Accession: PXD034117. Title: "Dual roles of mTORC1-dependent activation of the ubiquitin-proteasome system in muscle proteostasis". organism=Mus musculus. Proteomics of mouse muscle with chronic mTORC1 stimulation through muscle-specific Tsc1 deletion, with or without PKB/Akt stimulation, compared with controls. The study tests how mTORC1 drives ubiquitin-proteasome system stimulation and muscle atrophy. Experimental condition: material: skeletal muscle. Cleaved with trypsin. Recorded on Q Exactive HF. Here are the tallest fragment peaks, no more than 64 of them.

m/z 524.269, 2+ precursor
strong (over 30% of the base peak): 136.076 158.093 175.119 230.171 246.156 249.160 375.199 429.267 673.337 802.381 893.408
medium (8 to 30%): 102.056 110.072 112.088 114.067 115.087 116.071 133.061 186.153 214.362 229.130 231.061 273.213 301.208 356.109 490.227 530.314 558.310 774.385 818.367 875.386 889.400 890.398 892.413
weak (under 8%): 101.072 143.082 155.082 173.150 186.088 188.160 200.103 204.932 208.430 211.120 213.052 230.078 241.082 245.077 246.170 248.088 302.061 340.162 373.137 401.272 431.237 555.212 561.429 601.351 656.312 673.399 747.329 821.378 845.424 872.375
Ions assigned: {"175.119": "y1", "246.156": "y2", "375.199": "y3", "490.227": "y4", "747.329": "y6", "301.208": "b1", "429.267": "b2", "558.310": "b3", "673.337": "b4", "802.381": "b5", "158.093": "y1-NH3", "229.130": "y2-NH3", "656.312": "b4-NH3", "273.213": "a1", "401.272": "a2", "530.314": "a3", "774.385": "a5", "245.077": "ED internal", "373.137": "QED internal", "101.072": "imm. Q", "102.056": "imm. E", "112.088": "imm. R-NH3", "230.171": "tag ion"}
Best candidate: [TMT6plex]-AQEDEAR
How sure: almost certain
Runners-up: -
PTMs: a TMT 6/10/11-plex tag on the N-terminus; Formula: C39[13C]4H71N12[15N]O17; Monoisotopic mass: 1046.5195 Da; Source protein: Na(+)/H(+) exchange regulatory cofactor NHE-RF2 (Nherf2, Q9JHL1); Stretches of unproven order: none